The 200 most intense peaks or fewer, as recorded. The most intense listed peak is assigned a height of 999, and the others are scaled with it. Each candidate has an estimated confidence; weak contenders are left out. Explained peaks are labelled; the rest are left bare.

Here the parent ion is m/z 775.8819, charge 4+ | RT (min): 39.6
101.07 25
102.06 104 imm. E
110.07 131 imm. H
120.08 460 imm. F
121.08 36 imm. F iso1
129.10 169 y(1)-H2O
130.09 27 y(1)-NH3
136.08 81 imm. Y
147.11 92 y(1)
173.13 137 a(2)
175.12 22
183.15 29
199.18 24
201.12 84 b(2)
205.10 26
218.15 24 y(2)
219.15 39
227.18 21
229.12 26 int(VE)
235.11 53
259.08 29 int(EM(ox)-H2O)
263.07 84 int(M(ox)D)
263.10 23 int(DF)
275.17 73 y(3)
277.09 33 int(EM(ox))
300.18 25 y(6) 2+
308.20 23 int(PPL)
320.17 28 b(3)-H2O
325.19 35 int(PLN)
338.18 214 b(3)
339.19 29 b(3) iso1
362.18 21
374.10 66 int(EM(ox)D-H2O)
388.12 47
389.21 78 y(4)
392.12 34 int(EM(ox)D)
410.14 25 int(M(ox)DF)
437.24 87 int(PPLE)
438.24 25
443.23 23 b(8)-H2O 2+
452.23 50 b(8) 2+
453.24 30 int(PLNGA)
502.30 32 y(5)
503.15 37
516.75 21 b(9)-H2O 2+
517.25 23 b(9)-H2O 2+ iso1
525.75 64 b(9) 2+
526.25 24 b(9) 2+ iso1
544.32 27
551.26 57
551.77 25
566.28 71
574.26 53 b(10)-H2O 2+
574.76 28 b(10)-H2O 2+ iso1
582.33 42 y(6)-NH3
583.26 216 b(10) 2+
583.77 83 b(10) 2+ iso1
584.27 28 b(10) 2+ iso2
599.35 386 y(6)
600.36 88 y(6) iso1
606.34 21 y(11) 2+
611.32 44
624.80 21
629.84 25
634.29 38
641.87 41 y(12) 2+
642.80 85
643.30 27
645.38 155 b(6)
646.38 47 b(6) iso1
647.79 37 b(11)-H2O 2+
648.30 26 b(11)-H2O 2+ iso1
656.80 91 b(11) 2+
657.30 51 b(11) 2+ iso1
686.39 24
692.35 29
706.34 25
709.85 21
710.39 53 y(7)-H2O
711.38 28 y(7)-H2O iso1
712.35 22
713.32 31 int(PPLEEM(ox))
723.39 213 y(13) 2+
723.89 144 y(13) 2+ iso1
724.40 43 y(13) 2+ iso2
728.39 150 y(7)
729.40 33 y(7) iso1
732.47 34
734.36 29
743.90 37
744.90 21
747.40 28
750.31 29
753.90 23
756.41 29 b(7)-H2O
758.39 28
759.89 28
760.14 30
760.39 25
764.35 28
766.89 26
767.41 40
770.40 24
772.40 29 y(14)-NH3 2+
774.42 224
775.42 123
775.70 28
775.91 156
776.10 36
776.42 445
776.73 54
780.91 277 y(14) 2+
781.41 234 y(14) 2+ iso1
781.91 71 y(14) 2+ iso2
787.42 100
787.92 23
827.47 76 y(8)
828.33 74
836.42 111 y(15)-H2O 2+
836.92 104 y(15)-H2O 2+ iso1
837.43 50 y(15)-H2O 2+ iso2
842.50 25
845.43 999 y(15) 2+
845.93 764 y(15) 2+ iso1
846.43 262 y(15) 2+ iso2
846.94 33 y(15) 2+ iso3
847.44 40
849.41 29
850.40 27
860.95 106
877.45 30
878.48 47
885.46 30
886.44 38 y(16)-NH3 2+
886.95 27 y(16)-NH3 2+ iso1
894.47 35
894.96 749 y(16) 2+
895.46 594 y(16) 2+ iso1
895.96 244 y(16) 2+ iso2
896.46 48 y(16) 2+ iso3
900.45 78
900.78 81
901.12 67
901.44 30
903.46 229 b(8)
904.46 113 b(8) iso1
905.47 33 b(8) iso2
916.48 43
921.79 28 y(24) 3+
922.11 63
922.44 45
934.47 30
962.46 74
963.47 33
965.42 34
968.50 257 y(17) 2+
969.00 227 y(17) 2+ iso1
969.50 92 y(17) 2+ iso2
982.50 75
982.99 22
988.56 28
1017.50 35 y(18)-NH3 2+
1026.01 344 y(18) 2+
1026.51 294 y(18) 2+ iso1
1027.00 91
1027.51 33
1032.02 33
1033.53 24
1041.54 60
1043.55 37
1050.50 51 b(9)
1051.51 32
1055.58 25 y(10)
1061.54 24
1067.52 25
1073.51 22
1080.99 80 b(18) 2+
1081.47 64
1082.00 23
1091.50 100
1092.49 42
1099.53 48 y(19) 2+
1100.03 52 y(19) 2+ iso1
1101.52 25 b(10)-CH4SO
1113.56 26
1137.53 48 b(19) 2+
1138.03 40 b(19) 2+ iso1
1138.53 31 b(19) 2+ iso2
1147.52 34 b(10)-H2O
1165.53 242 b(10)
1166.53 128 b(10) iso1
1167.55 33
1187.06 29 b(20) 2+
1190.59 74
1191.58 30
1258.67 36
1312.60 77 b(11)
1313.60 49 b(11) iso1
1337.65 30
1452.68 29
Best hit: TVHPPLEEM(ox)DFVEDYARDLVEPLNGAK - 0.99
Modified residues: oxidation on M9; Chemical formula: C137H210N34O46S; Calculated mass: 3099.4859 Da; Mass error: +4.1 ppm; Explained intensity: 72%; Bonds covered: 22 of 26; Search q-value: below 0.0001; Protein: Methyl-coenzyme M reductase subunit gamma (mcrG, Q6LWZ6); Position in protein: 54-80; Protein's organism: Methanococcus maripaludis; Stretches of unproven order: T1-V2, P4-L6

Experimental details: The study covers Nitratidesulfovibrio vulgaris str. Hildenborough and Methanococcus maripaludis S2. The sample: treatment: monoculture; material: whole cells; medium: CCMA medium, anaerobic, 37 °C; time: stationary phase. Protease for the digest: trypsin. The instrument was Orbitrap Exploris 480, and the fragmentation method was HCD.